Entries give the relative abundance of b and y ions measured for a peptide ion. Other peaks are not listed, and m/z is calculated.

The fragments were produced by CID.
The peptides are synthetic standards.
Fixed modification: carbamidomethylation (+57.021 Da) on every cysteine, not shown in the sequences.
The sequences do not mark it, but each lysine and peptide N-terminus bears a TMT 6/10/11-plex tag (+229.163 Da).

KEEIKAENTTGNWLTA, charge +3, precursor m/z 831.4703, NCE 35
423.260 1 b3 2+
587.428 1 b1
658.431 5 b5 2+
693.950 2 b6 2+
758.471 22 b7 2+
762.378 19 y7
767.907 100 y12 2+
815.493 4 b8 2+
866.016 5 b9 2+
916.540 6 b10 2+
945.051 4 b11 2+
953.491 1 y15 2+
1002.072 54 b12 2+
1095.112 25 b13 2+
1151.654 30 b14 2+

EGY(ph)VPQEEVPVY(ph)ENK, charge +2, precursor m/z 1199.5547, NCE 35
359.213 3 b1
376.276 3 y1
416.234 4 b2
490.319 5 y2
579.294 5 y7 2+
619.361 5 y3
659.264 24 b3
758.332 60 b4
820.892 2 y11 2+
855.385 2 b5
862.391 10 y4
961.459 5 y5
983.444 12 b6
1058.512 100 y6
1112.486 14 b7
1157.581 22 y7
1241.529 21 b8
1286.623 1 y8
1340.597 72 b9
1415.666 2 y9
1536.719 6 b11
1543.724 8 y10
1640.777 55 y11
1739.845 4 y12
1779.748 2 b12
1908.791 2 b13

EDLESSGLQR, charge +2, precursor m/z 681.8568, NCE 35
303.178 2 y2
359.213 18 b1
416.262 3 y3
473.283 10 y4
474.240 100 b2
560.315 8 y5
587.324 17 b3
647.347 54 y6
716.366 48 b4
776.390 13 y7
803.398 13 b5
889.474 85 y8
890.430 43 b6
947.452 31 b7
1004.501 21 y9
1060.536 26 b8
1188.595 20 b9

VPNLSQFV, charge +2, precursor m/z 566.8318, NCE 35
265.155 36 y2
329.239 15 b1
393.213 6 y3
426.291 39 b2
480.245 12 y4
540.334 9 b3
653.418 21 b4
740.450 15 b5
804.425 15 y7
868.509 100 b6

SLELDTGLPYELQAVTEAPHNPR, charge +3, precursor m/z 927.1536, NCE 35
272.172 3 y2
386.215 5 y3
430.286 3 b2
461.230 2 y8 2+
510.765 2 y9 2+
523.274 3 y4
546.283 2 y10 2+
559.329 5 b3
610.313 2 y11 2+
620.326 69 y5
666.855 2 y12 2+
672.413 8 b4
691.363 49 y6
787.440 14 b5
820.406 16 y7
861.434 14 y15 2+
888.488 6 b6
945.509 14 b7
946.487 6 y17 2+
997.010 5 y18 2+
1020.522 23 y9
1058.593 100 b8
1091.559 17 y10
1111.066 1 y20 2+
1197.623 8 b20 2+
1219.618 12 y11
1232.129 1 y22 2+
1254.645 37 b21 2+
1318.709 7 b10
1332.702 5 y12
1447.752 10 b11
1461.745 1 y13
1560.836 6 b12
1624.808 2 y14
1688.894 2 b13
1721.861 2 y15
1759.932 2 b14
1859.000 2 b15